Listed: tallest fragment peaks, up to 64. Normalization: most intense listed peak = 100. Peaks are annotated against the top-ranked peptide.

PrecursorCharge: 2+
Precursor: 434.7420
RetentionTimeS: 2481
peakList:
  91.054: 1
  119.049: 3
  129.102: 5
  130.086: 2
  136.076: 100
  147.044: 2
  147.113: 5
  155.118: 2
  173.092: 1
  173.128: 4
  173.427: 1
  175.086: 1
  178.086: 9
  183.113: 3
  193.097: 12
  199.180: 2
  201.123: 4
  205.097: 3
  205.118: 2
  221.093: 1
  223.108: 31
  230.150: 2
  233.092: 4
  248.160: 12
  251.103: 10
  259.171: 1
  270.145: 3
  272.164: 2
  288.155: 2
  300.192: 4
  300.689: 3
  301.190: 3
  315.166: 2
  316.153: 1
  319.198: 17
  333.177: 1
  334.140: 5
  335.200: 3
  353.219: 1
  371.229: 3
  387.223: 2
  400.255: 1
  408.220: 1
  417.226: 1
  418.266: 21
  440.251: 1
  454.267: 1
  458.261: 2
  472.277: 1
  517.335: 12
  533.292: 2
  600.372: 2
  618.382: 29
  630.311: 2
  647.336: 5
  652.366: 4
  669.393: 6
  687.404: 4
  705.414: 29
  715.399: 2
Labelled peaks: 147.113: y1, 248.160: y2, 319.198: y3, 418.266: y4, 517.335: y5, 259.171: y5^2, 618.382: y6, 705.414: y7, 251.103: b2, 129.102: y1-H2O, 130.086: y1-NH3, 230.150: y2-H2O, 301.190: y3-H2O, 400.255: y4-H2O, 201.123: y4-NH3^2, 600.372: y6-H2O, 300.689: y6-H2O^2, 687.404: y7-H2O, 233.092: b2-H2O, 334.140: b3-H2O, 223.108: a2, 173.092: internal AT, 270.145: internal STV-H2O, 288.155: internal STV, 300.192: internal TVV, 371.229: internal TVVA, 387.223: internal STVV, 136.076: imm(Y)
Best match: YSTVVATK (confidence 99%)
Modifications: none
Elemental formula: C39H65N9O13
Mass error: -0.8 ppm
Matched intensity: 79%
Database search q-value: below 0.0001
From protein: Large ribosomal subunit protein uL4 (rplD, C0CVI5)
Location: 188-195
Species: [Clostridium] asparagiforme
Measured neutral mass: 867.469 Da

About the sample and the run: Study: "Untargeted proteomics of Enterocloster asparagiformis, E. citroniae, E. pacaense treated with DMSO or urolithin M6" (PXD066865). Sample conditions: material: cell lysate; treatment: vehicle (DMSO); time: 4 h. The proteins were cleaved with trypsin. The data come from Orbitrap Fusion.